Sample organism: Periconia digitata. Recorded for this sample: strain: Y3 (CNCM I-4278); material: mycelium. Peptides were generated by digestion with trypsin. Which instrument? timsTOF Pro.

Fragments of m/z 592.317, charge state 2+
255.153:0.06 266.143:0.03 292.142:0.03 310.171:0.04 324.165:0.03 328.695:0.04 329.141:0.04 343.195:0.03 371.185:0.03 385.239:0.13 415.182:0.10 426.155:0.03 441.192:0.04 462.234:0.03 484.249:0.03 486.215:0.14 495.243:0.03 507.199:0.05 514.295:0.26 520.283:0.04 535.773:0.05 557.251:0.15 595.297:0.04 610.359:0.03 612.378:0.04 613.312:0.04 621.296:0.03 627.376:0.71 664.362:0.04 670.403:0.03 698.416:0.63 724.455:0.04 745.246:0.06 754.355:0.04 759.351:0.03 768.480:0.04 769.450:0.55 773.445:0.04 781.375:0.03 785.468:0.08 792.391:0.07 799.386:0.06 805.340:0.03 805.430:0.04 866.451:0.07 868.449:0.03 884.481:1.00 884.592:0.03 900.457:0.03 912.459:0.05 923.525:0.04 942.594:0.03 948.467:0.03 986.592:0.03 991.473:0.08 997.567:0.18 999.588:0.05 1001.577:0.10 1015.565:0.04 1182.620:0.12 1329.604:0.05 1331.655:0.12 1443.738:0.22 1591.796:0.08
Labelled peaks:
514.295,y4
627.376,y5
698.416,y6
769.450,y7
385.239,y7++
884.481,y8
997.567,y9
415.182,b4
486.215,b5
557.251,b6
799.386,b8
912.459,b9
610.359,y5-NH3
866.451,y8-H2O
781.375,b8-H2O
Best candidate: DALDAAIELPR (high, 99%)
Matched intensity: 63%; Organism: Periconia digitata